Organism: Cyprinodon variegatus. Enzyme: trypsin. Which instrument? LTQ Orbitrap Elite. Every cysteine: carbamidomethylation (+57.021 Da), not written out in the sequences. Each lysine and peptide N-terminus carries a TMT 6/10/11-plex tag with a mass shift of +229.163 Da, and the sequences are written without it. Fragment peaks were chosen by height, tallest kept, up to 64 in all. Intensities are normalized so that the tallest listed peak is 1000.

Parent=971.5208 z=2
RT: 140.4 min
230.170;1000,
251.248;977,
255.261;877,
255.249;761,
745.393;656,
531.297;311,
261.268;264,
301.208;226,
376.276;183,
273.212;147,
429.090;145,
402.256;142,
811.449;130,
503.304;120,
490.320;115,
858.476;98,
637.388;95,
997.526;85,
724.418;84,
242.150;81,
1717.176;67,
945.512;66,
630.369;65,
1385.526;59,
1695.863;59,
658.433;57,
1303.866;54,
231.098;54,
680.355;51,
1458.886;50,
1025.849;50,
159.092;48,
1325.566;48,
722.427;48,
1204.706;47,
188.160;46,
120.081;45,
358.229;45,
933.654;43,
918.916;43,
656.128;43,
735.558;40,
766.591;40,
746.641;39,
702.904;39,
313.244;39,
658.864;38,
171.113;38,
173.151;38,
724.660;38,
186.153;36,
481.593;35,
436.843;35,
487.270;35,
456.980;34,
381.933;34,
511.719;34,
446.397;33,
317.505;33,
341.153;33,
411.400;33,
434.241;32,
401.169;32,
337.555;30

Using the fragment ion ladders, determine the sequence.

The precursor m/z of 971.5208 at charge 2+ translates to a neutral mass of 1941.027 Da.

y ladder, read from the C-terminal end, beginning with water plus a proton (19.018):
y1 376.276: +357.258 = K(+229.16)
y2 490.320: +114.044 = N
y3 637.388: +147.068 = F
y4 724.418: +87.030 = S
y5 811.449: +87.031 = S
y6 997.526: +186.077 = W
What is left from the last y ion to MH+: 944.51 = an unread stretch

b fragments, read from the N-terminus, starting with one proton (1.007):
b1 301.208: +300.201 = A with the terminal +229.16
b2 402.256: +101.048 = T
b3 531.297: +129.041 = E
b4 630.369: +99.072 = V
b5 745.393: +115.024 = D
b6 858.476: +113.083 = L/I
b7 945.512: +87.036 = S

The spectrum matches ATEVDLSWSSFNK, whose calculated mass is 1941.025 Da. Caveat: nothing in these steps tells L from I.

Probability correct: 99%
Peak labels: 376.276 -> y1 | 490.320 -> y2 | 637.388 -> y3 | 724.418 -> y4 | 811.449 -> y5 | 997.526 -> y6 | 301.208 -> b1 | 402.256 -> b2 | 531.297 -> b3 | 630.369 -> b4 | 745.393 -> b5 | 858.476 -> b6 | 945.512 -> b7 | 273.212 -> a1 | 503.304 -> a3 | 120.081 -> F immonium | 159.092 -> W immonium | 230.170 -> whole tag